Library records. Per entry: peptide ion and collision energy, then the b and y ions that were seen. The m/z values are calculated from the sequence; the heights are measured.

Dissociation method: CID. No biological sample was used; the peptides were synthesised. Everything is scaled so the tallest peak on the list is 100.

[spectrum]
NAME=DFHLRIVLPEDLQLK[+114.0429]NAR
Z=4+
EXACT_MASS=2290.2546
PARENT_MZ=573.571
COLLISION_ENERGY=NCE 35
175.119 : 3 y1+
246.156 : 6 y2+
263.103 : 2 b2+
301.672 : 6 y4++
335.177 : 9 b5++
358.214 : 21 y5++
360.199 : 35 y3+
391.719 : 12 b6++
400.162 : 7 b3+
400.883 : 2 y9+++
407.564 : 1 b10+++
422.243 : 11 y6++
433.233 : 18 y10+++
441.253 : 28 b7++
445.907 : 3 b11+++
470.928 : 6 y11+++
478.785 : 53 y7++
483.601 : 11 b12+++
497.795 : 74 b8++
503.951 : 7 y12+++
513.246 : 3 b4+
526.288 : 2 b13+++
536.299 : 8 y8++
541.646 : 4 y13+++
563.982 : 2 b14+++
593.679 : 8 y14+++
600.820 : 3 y9++
602.337 : 50 y4+
610.843 : 17 b10++
631.374 : 21 y15+++
644.695 : 6 b15+++
649.347 : 52 y10++
668.356 : 100 b11++
669.347 : 89 b5+
677.060 : 49 y16+++
682.709 : 2 b16+++
705.889 : 31 y11++
715.421 : 60 y5+
724.898 : 36 b12++
726.083 : 7 y17+++
755.423 : 5 y12++
782.431 : 6 b6+
788.928 : 48 b13++
811.965 : 4 y13++
843.480 : 10 y6+
845.470 : 15 b14++
881.499 : 19 b7+
994.583 : 43 b8+
1071.591 : 1 y8+

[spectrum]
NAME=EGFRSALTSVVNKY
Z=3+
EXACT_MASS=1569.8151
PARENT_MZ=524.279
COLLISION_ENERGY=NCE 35
182.081 : 19 y1+
187.071 : 1 b2+
262.147 : 2 y4++
310.176 : 17 y2+
311.682 : 9 y5++
324.659 : 9 b6++
355.198 : 10 y6++
381.201 : 6 b7++
405.721 : 20 y7++
424.219 : 28 y3+
431.725 : 14 b8++
462.263 : 5 y8++
475.241 : 17 b9++
490.241 : 2 b4+
497.782 : 8 y9++
541.298 : 1 y10++
574.309 : 12 b11++
622.356 : 22 y5+
631.330 : 9 b12++
648.310 : 6 b6+
692.883 : 2 y12++
695.378 : 100 b13++
709.388 : 23 y6+
721.394 : 1 y13++
761.394 : 8 b7+
810.436 : 10 y7+
862.442 : 6 b8+
949.474 : 5 b9+
1048.542 : 2 b10+
1147.611 : 1 b11+

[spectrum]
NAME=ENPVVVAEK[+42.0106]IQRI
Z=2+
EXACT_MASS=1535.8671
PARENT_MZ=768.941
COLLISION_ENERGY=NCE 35
288.203 : 5 y2+
416.262 : 5 y3+
440.214 : 2 b4+
529.346 : 4 y4+
539.282 : 3 b5+
638.351 : 6 b6+
647.398 : 4 y11++
699.451 : 3 y5+
703.394 : 100 b12++
704.420 : 4 y12++
709.388 : 4 b7+
828.494 : 4 y6+
838.430 : 2 b8+
899.531 : 7 y7+
998.599 : 7 y8+
1008.536 : 5 b9+
1097.668 : 4 y9+
1121.620 : 8 b10+
1249.679 : 9 b11+
1293.789 : 1 y11+

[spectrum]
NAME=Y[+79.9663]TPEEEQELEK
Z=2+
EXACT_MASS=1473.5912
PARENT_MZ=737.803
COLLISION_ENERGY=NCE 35
345.085 : 3 b2+
389.239 : 1 y3+
518.282 : 2 y4+
565.764 : 100 y9++
571.180 : 2 b4+
646.341 : 2 y5+
700.223 : 2 b5+
775.383 : 4 y6+
829.265 : 1 b6+
904.426 : 7 y7+
957.324 : 1 b7+
1086.366 : 1 b8+
1130.521 : 22 y9+
1199.450 : 1 b9+
1328.493 : 2 b10+

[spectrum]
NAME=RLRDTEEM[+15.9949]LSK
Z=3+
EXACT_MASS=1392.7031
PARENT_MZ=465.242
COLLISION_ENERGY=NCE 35
234.145 : 10 y2+
271.164 : 70 b4++
386.209 : 20 b6++
450.730 : 30 b7++
524.248 : 60 b8++
541.320 : 10 b4+
580.790 : 30 b9++
624.306 : 100 b10++
853.397 : 10 y7+

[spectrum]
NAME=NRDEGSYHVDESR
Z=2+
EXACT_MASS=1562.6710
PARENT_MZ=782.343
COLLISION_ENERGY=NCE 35
262.151 : 27 y2+
271.151 : 8 b2+
386.178 : 31 b3+
391.194 : 67 y3+
480.202 : 6 b8++
506.221 : 17 y4+
515.221 : 21 b4+
529.736 : 4 b9++
587.250 : 4 b10++
589.757 : 4 y10++
605.289 : 12 y5+
651.771 : 12 b11++
659.274 : 6 b6+
695.287 : 10 b12++
725.321 : 12 y12++
742.348 : 21 y6+
822.338 : 10 b7+
905.411 : 4 y7+
959.397 : 15 b8+
992.443 : 4 y8+
1049.465 : 37 y9+
1058.465 : 15 b9+
1173.492 : 100 b10+
1178.507 : 29 y10+
1293.534 : 17 y11+
1302.535 : 19 b11+
1389.567 : 6 b12+

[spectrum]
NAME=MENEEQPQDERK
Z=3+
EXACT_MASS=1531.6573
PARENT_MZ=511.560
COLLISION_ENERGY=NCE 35
261.090 : 14 b2+
303.214 : 3 y2+
375.133 : 2 b3+
386.701 : 16 y6++
432.257 : 4 y3+
450.730 : 5 y7++
504.176 : 3 b4+
515.252 : 1 y8++
547.283 : 3 y4+
579.773 : 9 y9++
633.218 : 3 b5+
636.794 : 100 y10++
675.342 : 1 y5+
693.783 : 5 b11++
701.316 : 70 y11++
761.277 : 2 b6+
772.395 : 7 y6+

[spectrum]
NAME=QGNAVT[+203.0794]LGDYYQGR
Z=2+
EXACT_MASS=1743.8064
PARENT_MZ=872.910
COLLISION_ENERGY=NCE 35
300.130 : 2 b3+
360.199 : 11 y3+
371.167 : 7 b4+
470.236 : 25 b5+
523.262 : 16 y4+
686.326 : 26 y5+
723.349 : 14 y11++
774.363 : 1 b6+
780.370 : 4 y12++
801.353 : 17 y6+
808.881 : 4 y13++
858.374 : 100 y7+
944.468 : 3 b8+
971.458 : 31 y8+
1059.495 : 4 b9+
1222.559 : 1 b10+
1275.585 : 25 y9+
1374.654 : 6 y10+
1445.691 : 2 y11+